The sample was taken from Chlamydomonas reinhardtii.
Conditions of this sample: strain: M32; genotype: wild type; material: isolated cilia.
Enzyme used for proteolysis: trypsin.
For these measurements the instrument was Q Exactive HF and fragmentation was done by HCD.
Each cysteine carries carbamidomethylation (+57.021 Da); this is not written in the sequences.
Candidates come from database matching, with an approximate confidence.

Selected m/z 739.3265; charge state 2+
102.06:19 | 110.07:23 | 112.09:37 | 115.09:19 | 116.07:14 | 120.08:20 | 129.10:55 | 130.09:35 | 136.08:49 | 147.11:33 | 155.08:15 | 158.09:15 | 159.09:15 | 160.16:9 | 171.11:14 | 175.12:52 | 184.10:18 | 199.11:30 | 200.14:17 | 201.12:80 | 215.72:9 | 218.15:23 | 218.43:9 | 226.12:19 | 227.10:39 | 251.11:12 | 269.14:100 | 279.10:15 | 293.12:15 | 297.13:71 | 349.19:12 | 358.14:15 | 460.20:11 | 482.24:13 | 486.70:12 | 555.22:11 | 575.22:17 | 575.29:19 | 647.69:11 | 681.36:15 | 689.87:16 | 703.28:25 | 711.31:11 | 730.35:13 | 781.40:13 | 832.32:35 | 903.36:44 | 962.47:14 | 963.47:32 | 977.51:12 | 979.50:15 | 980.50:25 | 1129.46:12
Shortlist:
1. QWYDQE(-18.01)APEMAK	45%
2. QWYD(-18.01)QEAPEMAK	35%
3. something unlisted	20%
The doubt is over which residue is modified.
Observed mass: 1476.638 Da
Labelled peaks for the first candidate: y(1) at 147.11; y(2) at 218.15; y(3) at 349.19; y(5) at 575.29; b(6) at 832.32; b(7) at 903.36; b(9) at 1129.46; y(1)-H2O at 129.10; y(1)-NH3 at 130.09; y(2)-H2O at 200.14; y(2)-NH3 at 201.12; b(2)-H2O at 297.13; b(3)-H2O at 460.20; b(4)-H2O at 575.22; b(5)-H2O at 703.28; int(PEM) at 358.14; immonium E at 102.06; immonium Y at 136.08; immonium W at 159.09